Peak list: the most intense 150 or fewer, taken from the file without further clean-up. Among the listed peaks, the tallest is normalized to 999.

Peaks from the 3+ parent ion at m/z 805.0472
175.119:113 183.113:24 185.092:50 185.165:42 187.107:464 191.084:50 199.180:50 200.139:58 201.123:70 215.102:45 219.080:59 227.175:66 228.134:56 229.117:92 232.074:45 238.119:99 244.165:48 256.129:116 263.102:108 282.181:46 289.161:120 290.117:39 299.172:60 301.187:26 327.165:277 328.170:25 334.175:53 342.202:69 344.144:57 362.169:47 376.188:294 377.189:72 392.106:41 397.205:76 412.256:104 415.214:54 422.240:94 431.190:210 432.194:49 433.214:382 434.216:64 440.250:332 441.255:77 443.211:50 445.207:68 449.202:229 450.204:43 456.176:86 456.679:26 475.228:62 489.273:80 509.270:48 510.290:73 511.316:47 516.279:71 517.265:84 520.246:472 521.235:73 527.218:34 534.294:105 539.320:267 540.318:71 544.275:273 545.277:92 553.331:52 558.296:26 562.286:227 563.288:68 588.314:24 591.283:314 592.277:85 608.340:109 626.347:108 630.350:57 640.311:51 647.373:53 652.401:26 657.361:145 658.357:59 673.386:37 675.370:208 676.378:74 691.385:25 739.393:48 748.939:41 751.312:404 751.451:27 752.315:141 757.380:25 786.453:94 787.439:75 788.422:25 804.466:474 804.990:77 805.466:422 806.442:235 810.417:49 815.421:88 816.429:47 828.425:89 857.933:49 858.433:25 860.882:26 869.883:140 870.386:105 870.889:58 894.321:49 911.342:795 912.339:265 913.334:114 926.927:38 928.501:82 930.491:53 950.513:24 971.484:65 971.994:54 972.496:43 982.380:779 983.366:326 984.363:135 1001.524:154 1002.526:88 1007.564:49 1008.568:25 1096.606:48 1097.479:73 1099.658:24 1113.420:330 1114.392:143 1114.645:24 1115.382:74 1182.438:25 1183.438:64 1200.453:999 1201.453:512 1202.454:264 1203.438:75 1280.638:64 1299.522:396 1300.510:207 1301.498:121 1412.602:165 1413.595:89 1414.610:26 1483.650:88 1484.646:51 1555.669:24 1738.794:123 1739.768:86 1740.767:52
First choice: SVFDLLPSAALVSMAC(+57.02)C(+57.02)ASGSNR, secure, 99%
Modified residues: carbamidomethylation on C16 and carbamidomethylation on C17 | Calculated mass: 2412.1236 Da | Precursor error: -1.6 ppm | Matched intensity: 68%
Interpreted peaks: [(175.119, "y1"), (185.092, "int. PS"), (187.107, "b2"), (191.084, "int. SM-CO"), (199.180, "int. LL-CO"), (201.123, "int. DL-CO"), (219.080, "int. SM"), (227.175, "int. LL"), (229.117, "int. DL"), (232.074, "int. AC(+57.02)"), (238.119, "int. PSA-H2O"), (256.129, "int. PSA"), (263.102, "int. FD"), (289.161, "y2"), (290.117, "int. SMA"), (327.165, "int. PSAA"), (328.170, "int. PSAA isotope"), (334.175, "b3"), (342.202, "int. DLL"), (362.169, "int. VFD"), (376.188, "int. FDL"), (377.189, "int. FDL isotope"), (392.106, "int. AC(+57.02)C(+57.02)"), (431.190, "b4-H2O"), (432.194, "b4-H2O isotope"), (433.214, "y4"), (434.216, "y4 isotope"), (440.250, "int. PSAAL"), (441.255, "int. PSAAL isotope"), (449.202, "b4"), (450.204, "b4 isotope"), (456.176, "y8^2+"), (456.679, "y8^2+ isotope"), (489.273, "int. FDLL"), (520.246, "y5"), (534.294, "a5"), (539.320, "int. PSAALV"), (540.318, "int. PSAALV isotope"), (544.275, "b5-H2O"), (545.277, "b5-H2O isotope"), (562.286, "b5"), (563.288, "b5 isotope"), (591.283, "y6"), (647.373, "a6"), (657.361, "b6-H2O"), (675.370, "b6"), (676.378, "b6 isotope"), (751.312, "y7"), (752.315, "y7 isotope"), (860.882, "y17-H2O^2+"), (869.883, "y17^2+"), (870.386, "y17^2+ isotope"), (870.889, "y17^2+ 2nd isotope"), (894.321, "y8-NH3"), (911.342, "y8"), (912.339, "y8 isotope"), (913.334, "y8 2nd isotope"), (930.491, "b9"), (982.380, "y9"), (1001.524, "b10"), (1002.526, "b10 isotope"), (1096.606, "b11-H2O"), (1113.420, "y10"), (1182.438, "y11-H2O"), (1200.453, "y11"), (1201.453, "y11 isotope"), (1202.454, "y11 2nd isotope"), (1299.522, "y12"), (1412.602, "y13"), (1413.595, "y13 isotope"), (1414.610, "y13 2nd isotope"), (1483.650, "y14"), (1484.646, "y14 isotope")]

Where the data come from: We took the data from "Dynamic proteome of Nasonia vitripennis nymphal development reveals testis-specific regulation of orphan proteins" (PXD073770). Sample: Nasonia vitripennis. Digestion was done with trypsin. Spectra were acquired on Q Exactive HF.